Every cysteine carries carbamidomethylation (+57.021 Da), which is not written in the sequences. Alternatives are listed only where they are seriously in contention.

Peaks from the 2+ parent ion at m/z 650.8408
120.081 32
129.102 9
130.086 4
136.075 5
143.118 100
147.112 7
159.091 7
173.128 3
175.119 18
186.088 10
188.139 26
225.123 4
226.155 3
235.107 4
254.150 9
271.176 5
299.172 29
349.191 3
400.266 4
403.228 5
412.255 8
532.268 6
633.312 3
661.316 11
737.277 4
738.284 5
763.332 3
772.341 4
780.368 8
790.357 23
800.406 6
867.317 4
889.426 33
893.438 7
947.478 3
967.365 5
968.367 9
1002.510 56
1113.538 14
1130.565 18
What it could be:
1. ANLIVEEEDLR (99%)
Molecular formula: C55H93N15O21
Calculated mass: 1299.6670 Da
Precursor mass error: +0.0 ppm
Matched intensity: 40%
Cleavages seen: 8 of 10
Species: Homo sapiens
Observed mass: 1299.667 Da
Order not shown by the fragments: A1-N2, D9-L10
Identified fragments: y8 = 1002.510; y7 = 889.426; b3 = 299.172; y6 = 790.357; y1 = 175.119; y5 = 661.316; b2 = 186.088; b4 = 412.255; y4 = 532.268; a3 = 271.176; y3 = 403.228; y6-H2O = 772.341

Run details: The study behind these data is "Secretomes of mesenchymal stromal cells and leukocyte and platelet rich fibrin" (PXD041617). Source species: Homo sapiens. Sample details: material: L-PRF conditioned medium; extract: conditioned medium, 3 kDa ultrafiltration. Digestion of the proteins employed trypsin. The instrument in this experiment was LTQ Orbitrap Elite; ions were fragmented by HCD.